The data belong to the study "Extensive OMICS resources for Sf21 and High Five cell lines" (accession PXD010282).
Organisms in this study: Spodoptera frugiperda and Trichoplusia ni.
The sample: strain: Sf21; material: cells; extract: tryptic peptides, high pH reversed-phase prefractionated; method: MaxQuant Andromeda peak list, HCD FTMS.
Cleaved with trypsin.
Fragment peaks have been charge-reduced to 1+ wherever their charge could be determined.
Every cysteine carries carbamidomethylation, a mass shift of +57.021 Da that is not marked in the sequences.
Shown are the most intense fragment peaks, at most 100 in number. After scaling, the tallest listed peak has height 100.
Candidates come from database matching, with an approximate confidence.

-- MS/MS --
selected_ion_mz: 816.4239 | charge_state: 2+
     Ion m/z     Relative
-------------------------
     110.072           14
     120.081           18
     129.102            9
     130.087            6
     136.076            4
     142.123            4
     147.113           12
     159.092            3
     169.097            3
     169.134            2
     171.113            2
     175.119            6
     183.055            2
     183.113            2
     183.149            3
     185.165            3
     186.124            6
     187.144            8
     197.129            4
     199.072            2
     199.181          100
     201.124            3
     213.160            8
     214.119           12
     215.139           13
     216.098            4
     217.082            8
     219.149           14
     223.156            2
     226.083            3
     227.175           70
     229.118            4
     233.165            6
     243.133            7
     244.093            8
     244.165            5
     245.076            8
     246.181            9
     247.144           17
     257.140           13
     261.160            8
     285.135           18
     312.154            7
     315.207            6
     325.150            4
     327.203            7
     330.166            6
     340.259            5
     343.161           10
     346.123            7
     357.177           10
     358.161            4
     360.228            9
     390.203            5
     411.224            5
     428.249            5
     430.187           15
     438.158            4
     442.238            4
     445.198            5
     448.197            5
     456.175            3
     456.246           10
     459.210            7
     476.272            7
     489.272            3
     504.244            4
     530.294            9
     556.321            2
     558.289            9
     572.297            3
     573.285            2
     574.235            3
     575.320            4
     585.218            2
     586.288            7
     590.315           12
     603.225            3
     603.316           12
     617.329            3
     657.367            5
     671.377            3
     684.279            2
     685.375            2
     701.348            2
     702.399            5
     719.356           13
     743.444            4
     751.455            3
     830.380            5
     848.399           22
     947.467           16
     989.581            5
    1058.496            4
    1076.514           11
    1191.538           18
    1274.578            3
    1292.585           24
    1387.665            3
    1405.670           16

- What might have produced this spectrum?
  LILTDEVEENTEVK [99%]

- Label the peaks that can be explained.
  129.102 -> y1-H2O, 130.087 -> y1-NH3, 147.113 -> y1, 187.144 -> internal-LT-CO, 197.129 -> internal-LT-H2O, 199.072 -> internal-TD-H2O, 199.181 -> a2, 201.124 -> internal-EV-CO, 215.139 -> internal-LT, 216.098 -> internal-NT, 217.082 -> internal-TD, 226.083 -> internal-EN-H2O, 227.175 -> b2, 229.118 -> internal-EV, 244.093 -> internal-EN, 245.076 -> internal-DE, 246.181 -> y2, 312.154 -> internal-LTD-H2O, 330.166 -> internal-LTD, 340.259 -> b3, 346.123 -> internal-TDE, 358.161 -> internal-EVE, 459.210 -> internal-LTDE, 476.272 -> y4, 573.285 -> y5-NH3, 590.315 -> y5, 685.375 -> b6, 701.348 -> y6-H2O, 719.356 -> y6, 848.399 -> y7, 947.467 -> y8, 1058.496 -> y9-H2O, 1076.514 -> y9, 1191.538 -> y10, 1274.578 -> y11-H2O, 1292.585 -> y11, 1387.665 -> y12-H2O, 1405.670 -> y12

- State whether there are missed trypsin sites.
  It has none.

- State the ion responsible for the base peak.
  That peak, m/z 199.181, is a2: the first 2 residues (LI), charge 1+, minus CO.